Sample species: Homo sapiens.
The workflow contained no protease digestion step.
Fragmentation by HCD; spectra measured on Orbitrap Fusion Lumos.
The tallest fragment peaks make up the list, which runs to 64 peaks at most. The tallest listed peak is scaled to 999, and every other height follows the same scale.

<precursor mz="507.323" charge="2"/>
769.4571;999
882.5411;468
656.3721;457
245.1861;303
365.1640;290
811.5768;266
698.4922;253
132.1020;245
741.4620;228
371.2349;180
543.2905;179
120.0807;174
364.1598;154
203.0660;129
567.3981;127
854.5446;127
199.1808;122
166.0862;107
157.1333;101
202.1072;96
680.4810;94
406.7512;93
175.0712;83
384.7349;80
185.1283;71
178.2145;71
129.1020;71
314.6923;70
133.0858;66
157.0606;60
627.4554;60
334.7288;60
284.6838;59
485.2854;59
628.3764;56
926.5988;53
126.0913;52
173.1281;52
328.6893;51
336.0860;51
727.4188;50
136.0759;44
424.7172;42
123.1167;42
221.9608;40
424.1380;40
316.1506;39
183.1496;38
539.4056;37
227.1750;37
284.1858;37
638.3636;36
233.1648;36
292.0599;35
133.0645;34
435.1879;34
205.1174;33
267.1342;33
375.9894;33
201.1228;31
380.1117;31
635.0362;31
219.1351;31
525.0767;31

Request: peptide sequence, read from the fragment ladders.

Precursor neutral mass is 1012.631 Da (m/z 507.323, charge state 2+).

The y ladder begins at 19.018 (water plus a proton) and is read from the C-terminus:
y1 132.1020: +113.0842 = L/I
y2 245.1861: +113.0841 = L/I
y 627.4554: +382.2693 = a gap that this step does not resolve
y 698.4922: +71.0368 = A
y 811.5768: +113.0846 = L/I
y 926.5988: +115.0220 = D
MH+ minus the last y ion: 87.04 = S

The b series goes from the N-terminus, and its starting value is a proton (1.007):
b2 203.0660: +202.0587 = a gap (could be A + M, or C + V, or D + S, in either order)
b3 316.1506: +113.0846 = L/I
b5 543.2905: +227.1399 = a gap (could be A + R, or L/I + N, or Q + V, in either order)
b6 656.3721: +113.0816 = L/I
b7 769.4571: +113.0850 = L/I
b8 882.5411: +113.0840 = L/I
Between the last b ion and the whole peptide (MH+ - H2O): 113.09 = L/I

b 543.2905 plus y 627.4554 differs from the neutral mass plus two protons by 156.10 = R

matched_peptide = SDLARLILL; calculated_mass = 1012.628 Da. Caveat: nothing in these steps tells L from I.

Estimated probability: 99%
Explained peaks: 132.1020 y(1) | 157.1333 int. LA-CO | 175.0712 a(2) | 185.1283 int. LA | 203.0660 b(2) | 227.1750 y(2)-H2O | 245.1861 y(2) | 316.1506 b(3) | 328.6893 b(6)++ | 543.2905 b(5) | 627.4554 y(5) | 628.3764 a(6) | 638.3636 b(6)-H2O | 656.3721 b(6) | 698.4922 y(6) | 741.4620 a(7) | 769.4571 b(7) | 811.5768 y(7) | 854.5446 a(8) | 882.5411 b(8) | 926.5988 y(8)